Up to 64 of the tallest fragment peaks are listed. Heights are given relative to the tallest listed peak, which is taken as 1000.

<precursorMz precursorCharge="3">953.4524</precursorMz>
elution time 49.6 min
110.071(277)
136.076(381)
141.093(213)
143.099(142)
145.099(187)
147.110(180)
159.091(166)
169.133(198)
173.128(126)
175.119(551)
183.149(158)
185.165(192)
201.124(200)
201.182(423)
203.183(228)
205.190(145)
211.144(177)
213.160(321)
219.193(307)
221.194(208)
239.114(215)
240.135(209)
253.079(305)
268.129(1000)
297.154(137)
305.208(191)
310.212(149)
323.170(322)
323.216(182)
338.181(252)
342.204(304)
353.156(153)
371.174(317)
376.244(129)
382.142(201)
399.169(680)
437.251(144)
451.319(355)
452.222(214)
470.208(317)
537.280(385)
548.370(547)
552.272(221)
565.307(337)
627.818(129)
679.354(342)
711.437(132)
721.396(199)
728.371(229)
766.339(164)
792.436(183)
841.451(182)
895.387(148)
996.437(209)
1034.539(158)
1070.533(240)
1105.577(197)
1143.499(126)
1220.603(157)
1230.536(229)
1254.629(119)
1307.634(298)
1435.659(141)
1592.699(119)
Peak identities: 175.119 -> y1 +R; 537.280 -> y5; 766.339 -> y7 +ND; 895.387 -> y8 +E; 996.437 -> y9 +T; 1143.499 -> y10 +F; 1230.536 -> y11 +S; 1592.699 -> y15; 239.114 -> b2 +TH; 353.156 -> b3 +N; 452.222 -> b4 +V; 565.307 -> b5 +L; 728.371 -> b6 +Y; 841.451 -> b7 +I; 1070.533 -> b9 +DN; 110.071 -> immonium H; 136.076 -> immonium Y
Best candidate: THNVLYIDNPVGTGFSFTENDAGYAR (confident)
Chemical formula: C127H184N34O42; Calculated monoisotopic mass: 2857.3307 Da; Error: +1.6 ppm; Explained intensity: 26%; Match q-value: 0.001; Precursor neutral mass: 2857.335 Da; Order taken from the database: T1-H2, D8-N9, P10-V11, G12-F15, N20-D21, A22-A25

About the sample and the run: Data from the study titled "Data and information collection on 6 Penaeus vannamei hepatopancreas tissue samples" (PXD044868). The sample was prepared from Penaeus vannamei. Recorded for this sample: material: hepatopancreas; treatment: white spot syndrome virus infection; time: 12 h post infection. The proteins were cleaved with trypsin. Which instrument? Q Exactive HF.